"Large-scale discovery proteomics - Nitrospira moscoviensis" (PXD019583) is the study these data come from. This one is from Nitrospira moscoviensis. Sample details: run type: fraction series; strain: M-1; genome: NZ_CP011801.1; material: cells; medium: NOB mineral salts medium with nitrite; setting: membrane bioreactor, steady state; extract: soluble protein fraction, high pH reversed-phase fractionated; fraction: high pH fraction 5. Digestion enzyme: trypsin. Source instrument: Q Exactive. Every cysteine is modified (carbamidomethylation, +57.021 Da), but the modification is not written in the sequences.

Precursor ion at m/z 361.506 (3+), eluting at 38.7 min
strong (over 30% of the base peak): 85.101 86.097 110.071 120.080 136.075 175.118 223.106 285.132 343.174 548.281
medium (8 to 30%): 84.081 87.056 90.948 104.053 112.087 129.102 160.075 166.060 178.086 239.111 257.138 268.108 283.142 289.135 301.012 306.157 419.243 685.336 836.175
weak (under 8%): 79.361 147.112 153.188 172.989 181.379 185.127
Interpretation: SYFHEIMR - 0.99
Modifications: none
Chemical formula: C49H71N13O13S
Backbone bonds with an ion: 5 of 7
Observed mass: 1081.496 Da
Order not fixed by the main ion series: S1-F3
Fragment matches: {"223.106": "a_2", "343.174": "y_5 2+", "110.071": "imm. H", "136.075": "imm. Y", "548.281": "y_4", "175.118": "y_1", "86.097": "imm. L/I", "285.132": "internal-FH", "120.080": "imm. F", "419.243": "y_3", "257.138": "internal-FH-CO", "306.157": "y_2", "685.336": "y_5", "289.135": "y_2-NH3", "104.053": "imm. M", "112.087": "imm. R-NH3"}